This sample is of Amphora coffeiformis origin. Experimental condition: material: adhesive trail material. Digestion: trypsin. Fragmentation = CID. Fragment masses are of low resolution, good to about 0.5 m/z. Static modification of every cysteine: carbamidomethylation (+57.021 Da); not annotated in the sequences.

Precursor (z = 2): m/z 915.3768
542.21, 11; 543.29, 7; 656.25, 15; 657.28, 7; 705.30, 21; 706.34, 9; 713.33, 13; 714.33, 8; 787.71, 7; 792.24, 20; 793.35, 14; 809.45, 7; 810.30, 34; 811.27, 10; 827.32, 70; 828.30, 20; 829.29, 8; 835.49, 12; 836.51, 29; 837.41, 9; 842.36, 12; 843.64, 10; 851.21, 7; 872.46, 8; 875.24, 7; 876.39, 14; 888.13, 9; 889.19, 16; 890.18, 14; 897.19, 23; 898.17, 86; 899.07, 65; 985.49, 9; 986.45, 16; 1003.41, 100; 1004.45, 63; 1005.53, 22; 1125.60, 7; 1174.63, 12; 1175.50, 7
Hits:
  CLGN(-nh3)NNGNPNSDDNSVR (confidence 0.10)
  CLGNN(-nh3)NGNPNSDDNSVR (confidence 0.10)
  CLGNNN(-nh3)GNPNSDDNSVR (confidence 0.10)
Same sequence; the site is what is uncertain.
Fragment matches, assuming the first:
1003.41  y9+
827.32  b8+
1004.45  y9+ iso1
810.30  b8-NH3+
705.30  y6+
792.24  y7+
828.30  b8+ iso1
986.45  y9-NH3+
656.25  b6+
713.33  b7+
835.49  y16++
1174.63  y11+
542.21  b5+
811.27  b8-NH3+ iso1
706.34  y6+ iso1
1125.60  b11+
809.45  b8-H2O+
657.28  b6+ iso1
1175.50  y11+ iso1